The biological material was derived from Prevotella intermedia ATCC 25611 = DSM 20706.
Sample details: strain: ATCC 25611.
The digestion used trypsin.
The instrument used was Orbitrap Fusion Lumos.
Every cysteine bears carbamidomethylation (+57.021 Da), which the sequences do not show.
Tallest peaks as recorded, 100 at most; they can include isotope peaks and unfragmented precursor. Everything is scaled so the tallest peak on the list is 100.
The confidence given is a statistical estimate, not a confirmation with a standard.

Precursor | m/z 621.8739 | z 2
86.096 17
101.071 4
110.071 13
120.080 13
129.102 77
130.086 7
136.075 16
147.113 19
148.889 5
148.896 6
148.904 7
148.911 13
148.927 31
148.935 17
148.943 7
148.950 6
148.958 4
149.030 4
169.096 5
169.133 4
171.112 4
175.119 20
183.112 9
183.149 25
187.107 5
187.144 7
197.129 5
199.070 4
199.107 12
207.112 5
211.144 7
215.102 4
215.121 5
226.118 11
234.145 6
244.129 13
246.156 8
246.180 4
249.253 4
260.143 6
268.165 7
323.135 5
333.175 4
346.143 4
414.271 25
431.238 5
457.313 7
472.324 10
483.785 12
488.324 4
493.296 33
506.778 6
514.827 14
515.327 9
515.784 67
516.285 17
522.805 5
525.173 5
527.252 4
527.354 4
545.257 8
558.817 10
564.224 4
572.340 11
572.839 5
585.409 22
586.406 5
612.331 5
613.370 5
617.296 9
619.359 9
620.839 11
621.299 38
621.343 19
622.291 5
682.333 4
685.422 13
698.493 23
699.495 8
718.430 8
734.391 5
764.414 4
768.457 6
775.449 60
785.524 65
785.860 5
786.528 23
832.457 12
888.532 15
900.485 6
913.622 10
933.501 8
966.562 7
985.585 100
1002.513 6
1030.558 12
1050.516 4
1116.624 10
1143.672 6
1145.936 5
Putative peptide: VDDKSILLIAR
Reliability: secure
Precursor mass error: -0.9 ppm; Share of listed intensity explained: 22%; Backbone bonds with an ion: 9 of 10; From protein: Fructose-1,6-bisphosphatase class 3 (fbp, A0A2D3L4N5); Protein positions: 300-310; Organism: Prevotella intermedia; Order not shown by the fragments: none
Peak annotations:
y7: 785.524
y6: 698.493
y7 iso1: 786.528
y5: 585.409
y1: 175.119
Imm-L/I: 86.096
y9++: 514.827
y10++: 572.340
y4: 472.324
y8: 913.622
y9++ iso1: 515.327
y2: 246.156
b5: 545.257
y6 iso1: 699.495
y8++: 457.313
y10: 1143.672
a2: 187.107
y10++ iso1: 572.839
b2: 215.102
b5-H2O: 527.252
Probable second peptide in the scan: GGVPTM[Oxidation]SAIPAVK/2 at m/z 622.34, with y1 147.113, y2 246.180, y4 414.271, y5 527.354, y7 685.422, y8 832.457, y10 1030.558